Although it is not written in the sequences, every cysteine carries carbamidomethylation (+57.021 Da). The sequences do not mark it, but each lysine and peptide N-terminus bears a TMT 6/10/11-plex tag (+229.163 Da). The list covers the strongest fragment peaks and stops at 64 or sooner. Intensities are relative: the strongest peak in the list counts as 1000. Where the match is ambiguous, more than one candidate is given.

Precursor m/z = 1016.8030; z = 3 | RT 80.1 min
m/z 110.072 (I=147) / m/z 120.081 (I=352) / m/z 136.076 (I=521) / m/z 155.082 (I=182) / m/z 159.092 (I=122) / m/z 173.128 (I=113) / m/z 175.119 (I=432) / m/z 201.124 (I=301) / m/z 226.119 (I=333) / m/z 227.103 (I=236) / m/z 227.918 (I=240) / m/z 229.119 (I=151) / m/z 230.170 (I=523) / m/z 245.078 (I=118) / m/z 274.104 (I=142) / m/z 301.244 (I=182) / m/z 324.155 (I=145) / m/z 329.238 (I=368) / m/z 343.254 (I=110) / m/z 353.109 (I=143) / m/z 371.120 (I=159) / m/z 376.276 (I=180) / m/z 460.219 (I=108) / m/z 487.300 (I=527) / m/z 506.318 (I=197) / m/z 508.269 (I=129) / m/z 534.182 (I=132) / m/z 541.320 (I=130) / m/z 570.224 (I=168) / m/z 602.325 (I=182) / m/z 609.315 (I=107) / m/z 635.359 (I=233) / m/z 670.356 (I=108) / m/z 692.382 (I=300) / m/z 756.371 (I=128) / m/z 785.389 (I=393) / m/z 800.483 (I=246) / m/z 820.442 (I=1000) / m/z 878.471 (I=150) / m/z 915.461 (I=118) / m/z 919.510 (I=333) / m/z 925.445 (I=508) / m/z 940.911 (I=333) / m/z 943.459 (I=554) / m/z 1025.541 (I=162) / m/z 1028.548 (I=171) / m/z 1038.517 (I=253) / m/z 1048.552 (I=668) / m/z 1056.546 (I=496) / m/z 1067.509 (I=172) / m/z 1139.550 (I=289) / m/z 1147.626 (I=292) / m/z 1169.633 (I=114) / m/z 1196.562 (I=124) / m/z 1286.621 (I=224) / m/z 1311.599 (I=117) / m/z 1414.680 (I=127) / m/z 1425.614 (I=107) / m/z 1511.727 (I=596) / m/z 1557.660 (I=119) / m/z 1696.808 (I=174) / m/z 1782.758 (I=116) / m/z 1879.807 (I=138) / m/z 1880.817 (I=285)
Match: VPDEDASLIPPEMDNECVAQTWFR, probability 0.90
Elemental formula: C130[13C]4H203N32[15N]O44S2
Neutral mass: 3047.387 Da
Residues the ladder does not order: P2-D3, A6-S7, P11-M13, D14-N15, C17-Q20, W22-F23
Identified fragments: y1 175.119, y3 508.269, y4 609.315, y8 1067.509, y9 1196.562, y11 1425.614, y14 1782.758, y15 1879.807, b1 329.238, b3 541.320, b4 670.356, b5 785.389, b7 943.459, b8 1056.546, b9 1169.633, b7-H2O 925.445, b8-H2O 1038.517, a1 301.244, a7 915.461, a8 1028.548, internal DAS 274.104, internal PPE 324.155, internal PPEMD 570.224, Imm-F 120.081, Imm-W 159.092, tag ion 230.170, y15 iso1 1880.817

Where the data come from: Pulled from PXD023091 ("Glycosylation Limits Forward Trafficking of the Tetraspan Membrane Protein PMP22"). Species of origin: Homo sapiens. The study asks how N-glycosylation and ER quality control factors limit plasma membrane trafficking of PMP22 and its Charcot-Marie-Tooth disease variants. Myc-tagged wild type, glycosylation-deficient N41Q and unstable L16P PMP22 were expressed in HEK293 cells and co-immunoprecipitated with anti-myc beads; interacting proteins were quantified by TMT 6-plex against mock (untagged) controls. Sample details: strain: HEK293; material: cell lysate; treatment: anti-myc co-immunoprecipitation (PMP22 bait); extract: anti-myc immunoprecipitate; method: TMT 6-plex, MudPIT LC-MS/MS. Protein digestion was performed with trypsin. Fragmented using HCD.